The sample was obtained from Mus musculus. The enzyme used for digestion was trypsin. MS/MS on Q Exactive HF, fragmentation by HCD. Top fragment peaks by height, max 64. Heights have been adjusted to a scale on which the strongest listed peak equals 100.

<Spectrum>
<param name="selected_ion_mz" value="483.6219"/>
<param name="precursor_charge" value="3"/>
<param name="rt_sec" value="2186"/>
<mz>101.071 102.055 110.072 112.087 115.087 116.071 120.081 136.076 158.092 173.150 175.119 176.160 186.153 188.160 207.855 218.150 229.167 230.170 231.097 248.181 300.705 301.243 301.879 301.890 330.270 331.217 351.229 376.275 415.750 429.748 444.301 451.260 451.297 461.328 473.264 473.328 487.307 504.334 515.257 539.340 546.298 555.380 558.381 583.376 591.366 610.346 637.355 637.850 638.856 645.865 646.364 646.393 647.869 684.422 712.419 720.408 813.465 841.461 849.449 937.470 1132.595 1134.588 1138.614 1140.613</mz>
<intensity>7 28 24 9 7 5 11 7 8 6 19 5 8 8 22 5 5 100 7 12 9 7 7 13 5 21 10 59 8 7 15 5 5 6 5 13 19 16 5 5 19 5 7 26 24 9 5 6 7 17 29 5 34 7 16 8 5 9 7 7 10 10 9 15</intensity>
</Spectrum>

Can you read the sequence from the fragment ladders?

The neutral mass calculated from the precursor m/z 483.6219 and charge 3+ is 1447.844 Da.

y series read C-terminus first; origin at water plus a proton (19.018):
y1 376.275: +357.257 = K(+229.16)
y2 504.334: +128.059 = Q
y3 591.366: +87.032 = S
y4 720.408: +129.042 = E
y5 849.449: +129.041 = E
Spacing between the final y ion and MH+: 599.40 = a gap, left open

b ladder from the N-terminus, baseline proton = 1.007:
b1 331.217: +330.210 = T with the terminal +229.16
b2 444.301: +113.084 = L/I

Between the cleavages of b 444.301 and y 849.449, by the precursor mass: 156.11 = R

The peptide comes out as (tmt)-TLREESQK(tmt), calculated mass 1447.840 Da. These steps cannot tell L from I.

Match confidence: secure, 99%
Peaks accounted for: {"imm. Q": 101.071, "imm. E": 102.055, "imm. R-NH3": 112.087, "intact tag": 230.170, "b3++": 300.705, "b1+": 331.217, "y1+": 376.275, "b5++": 429.748, "b2+": 444.301, "b6++": 473.264, "y2-NH3+": 487.307, "y2+": 504.334, "b3-NH3+": 583.376, "y3+": 591.366, "b4-NH3+": 712.419, "y4+": 720.408, "b5-NH3+": 841.461, "y5+": 849.449}